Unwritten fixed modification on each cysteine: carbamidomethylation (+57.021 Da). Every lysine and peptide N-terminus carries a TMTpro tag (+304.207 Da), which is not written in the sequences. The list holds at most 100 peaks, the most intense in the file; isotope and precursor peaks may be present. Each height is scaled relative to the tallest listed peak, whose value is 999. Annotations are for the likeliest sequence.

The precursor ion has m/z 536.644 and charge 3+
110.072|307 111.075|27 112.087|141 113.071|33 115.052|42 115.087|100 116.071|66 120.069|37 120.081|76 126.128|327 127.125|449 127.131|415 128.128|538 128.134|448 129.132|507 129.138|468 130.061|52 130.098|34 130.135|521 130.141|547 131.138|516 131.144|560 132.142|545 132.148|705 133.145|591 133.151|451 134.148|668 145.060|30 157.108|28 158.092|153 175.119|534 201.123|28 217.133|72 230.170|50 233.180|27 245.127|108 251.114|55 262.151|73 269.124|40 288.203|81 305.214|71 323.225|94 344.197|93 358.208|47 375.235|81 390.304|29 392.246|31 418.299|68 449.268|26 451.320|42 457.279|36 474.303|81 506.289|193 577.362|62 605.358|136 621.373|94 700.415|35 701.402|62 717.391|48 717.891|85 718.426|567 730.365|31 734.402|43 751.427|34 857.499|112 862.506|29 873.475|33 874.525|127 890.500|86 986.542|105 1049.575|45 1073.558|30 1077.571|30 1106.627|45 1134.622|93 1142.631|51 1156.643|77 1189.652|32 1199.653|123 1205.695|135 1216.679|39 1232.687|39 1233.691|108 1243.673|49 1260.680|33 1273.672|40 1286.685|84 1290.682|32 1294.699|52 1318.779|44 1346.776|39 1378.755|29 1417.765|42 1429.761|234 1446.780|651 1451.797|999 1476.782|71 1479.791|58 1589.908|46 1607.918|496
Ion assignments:
112.087 → R-NH3 immonium
120.081 → F immonium
126.128 → tag reporter
127.125 → tag reporter
127.131 → tag reporter
128.128 → tag reporter
128.134 → tag reporter
129.132 → tag reporter
129.138 → tag reporter
130.135 → tag reporter
130.141 → tag reporter
131.138 → tag reporter
131.144 → tag reporter
132.142 → tag reporter
132.148 → tag reporter
133.145 → tag reporter
133.151 → tag reporter
134.148 → tag reporter
157.108 → y1-H2O
158.092 → y1-NH3
175.119 → y1
245.127 → y2-NH3
262.151 → y2
305.214 → whole tag
344.197 → int(PFV)
358.208 → y3-NH3
375.235 → y3
392.246 → b1
449.268 → b2
457.279 → y4-NH3
474.303 → y4
506.289 → b3
577.362 → a4
605.358 → b4
621.373 → y5
700.415 → y6-H2O
701.402 → y6-NH3
718.426 → y6
734.402 → b5
857.499 → y7-NH3
862.506 → a6
873.475 → b6-NH3
874.525 → y7
890.500 → b6
986.542 → y8-NH3
1106.627 → a8
1134.622 → b8
1142.631 → y10-NH3
1199.653 → y11-NH3
1205.695 → a9
1216.679 → y11
1233.691 → b9
1318.779 → a10
1346.776 → b10
1607.918 → p
Plausible peptides:
#1 SGGVERPFVLSR - almost certain, 99%
Modified residues: only the fixed ones
Elemental formula: C65[13C]7H119N19[15N]2O20
Intensity explained: 75%
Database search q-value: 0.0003
Protein match: Neutral alpha-glucosidase AB (GANAB, A0A9F2RC19)
Species: Python bivittatus
Precursor neutral mass: 1606.910 Da
Order not fixed by the main ion series: none

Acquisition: The sample is from Python bivittatus. Sample details: material: heart ventricle tissue; mixed: pooled feeding timepoints (TMT multiplex). Enzyme: trypsin. Instrument for these spectra: Q Exactive HF-X. Where isotope peaks gave a fragment's charge, it was converted to its singly charged m/z.